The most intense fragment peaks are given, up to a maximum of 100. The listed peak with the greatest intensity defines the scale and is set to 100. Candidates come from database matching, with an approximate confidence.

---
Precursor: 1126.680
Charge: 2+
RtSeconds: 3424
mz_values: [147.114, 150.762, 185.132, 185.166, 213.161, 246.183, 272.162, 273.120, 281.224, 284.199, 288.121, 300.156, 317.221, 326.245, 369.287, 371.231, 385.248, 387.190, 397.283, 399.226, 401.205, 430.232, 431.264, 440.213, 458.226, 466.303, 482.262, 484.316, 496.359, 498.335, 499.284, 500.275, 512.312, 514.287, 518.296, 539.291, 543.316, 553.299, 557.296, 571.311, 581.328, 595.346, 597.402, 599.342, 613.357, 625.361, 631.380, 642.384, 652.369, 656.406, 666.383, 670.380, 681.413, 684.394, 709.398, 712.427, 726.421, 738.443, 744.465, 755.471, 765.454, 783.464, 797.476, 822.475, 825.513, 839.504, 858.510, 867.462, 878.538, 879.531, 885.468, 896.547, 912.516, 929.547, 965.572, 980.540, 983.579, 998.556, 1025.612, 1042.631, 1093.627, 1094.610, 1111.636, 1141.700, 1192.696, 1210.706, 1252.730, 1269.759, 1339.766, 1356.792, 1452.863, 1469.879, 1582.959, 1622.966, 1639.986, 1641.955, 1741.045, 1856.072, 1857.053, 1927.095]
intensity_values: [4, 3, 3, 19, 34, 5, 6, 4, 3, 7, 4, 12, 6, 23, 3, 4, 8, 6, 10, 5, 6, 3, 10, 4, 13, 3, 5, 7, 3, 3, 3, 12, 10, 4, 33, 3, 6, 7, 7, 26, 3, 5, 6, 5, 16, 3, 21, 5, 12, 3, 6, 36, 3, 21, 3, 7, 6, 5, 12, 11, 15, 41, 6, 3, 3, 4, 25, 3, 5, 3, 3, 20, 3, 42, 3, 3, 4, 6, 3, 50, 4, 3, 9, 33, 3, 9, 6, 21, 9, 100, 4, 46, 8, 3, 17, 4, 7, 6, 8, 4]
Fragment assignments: y1 +K (147.11), y2 +V (246.18), y3 +A (317.22), y4 +N (431.26), y5 +S (518.30), y6 +L (631.38), y7 +L (744.47), y8 +N (858.51), y9 +A (929.55), y10 +I (1042.63), y11 +V (1141.70), y12 +Q (1269.76), y13 +S (1356.79), y14 +I (1469.88), y15 +L (1582.96), y16 +G (1639.99), y17 +T (1741.05), y18 +D (1856.07), y19 +A (1927.10), b2 +LV (213.16), b3 +L (326.25), b4 +A (397.28), b5 +D (512.31), b6 +T (613.36), b7 +G (670.38), b8 +L (783.46), b9 +I (896.55), b10 +S (983.58), b11 +Q (1111.64), b12 +V (1210.71), y9-17 (912.52), y10-17 (1025.61), y12-17 (1252.73), y13-17 (1339.77), y16-17 (1622.97), b6-18 (595.35), b7-18 (652.37), b8-18 (765.45), b9-18 (878.54), b10-18 (965.57), b11-18 (1093.63), b11-17 (1094.61), b12-18 (1192.70), a2 (185.17), a4 (369.29), a5 (484.32), a7 (642.38), a8 (755.47), internal TGL (272.16), internal SNA (273.12), internal VLA (284.20), internal ADT (288.12), internal LAD (300.16), internal GLIS (371.23), internal TGLI (385.25), internal DTGL (387.19), internal VLAD (399.23), internal LADT (401.21)
Peptide candidates:
1. LVLADTGLISQVIANLLSNAVK (0.90)
Modified residues: none | Chemical formula: C101H178N26O31 | Bond coverage: 20 of 21 | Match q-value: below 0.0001 | Taxon: Nitratidesulfovibrio vulgaris | Stretches of unproven order: L1-V2

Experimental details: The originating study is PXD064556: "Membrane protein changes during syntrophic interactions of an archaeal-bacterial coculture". The study's record names Nitratidesulfovibrio vulgaris str. Hildenborough and Methanococcus maripaludis S2. Sample conditions: material: whole cells; medium: CCMA medium, anaerobic, 37 °C; time: stationary phase. Digest: trypsin. MS/MS on Orbitrap Exploris 480, fragmentation by HCD.